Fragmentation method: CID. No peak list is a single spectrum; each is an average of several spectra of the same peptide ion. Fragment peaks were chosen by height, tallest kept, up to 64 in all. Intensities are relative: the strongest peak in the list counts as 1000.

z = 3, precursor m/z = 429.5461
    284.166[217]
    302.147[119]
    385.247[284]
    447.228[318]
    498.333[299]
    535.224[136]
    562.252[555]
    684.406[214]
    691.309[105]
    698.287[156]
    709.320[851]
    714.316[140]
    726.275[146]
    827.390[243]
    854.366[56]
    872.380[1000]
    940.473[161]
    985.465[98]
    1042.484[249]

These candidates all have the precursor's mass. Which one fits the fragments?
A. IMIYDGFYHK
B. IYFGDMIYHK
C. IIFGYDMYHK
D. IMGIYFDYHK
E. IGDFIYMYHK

Best fit: D
Matched b and y ions stand at 3 for A, 2 for B, 2 for C, 8 for D and 2 for E.

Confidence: firm
Peaks accounted for:
- 284.17: y(2)+
- 447.23: y(3)+
- 562.25: y(4)+
- 709.32: y(5)+
- 872.38: y(6)+
- 985.47: y(7)+
- 1042.48: y(8)+
- 302.15: b(3)+
- 691.31: y(5)-H2O+
- 854.37: y(6)-H2O+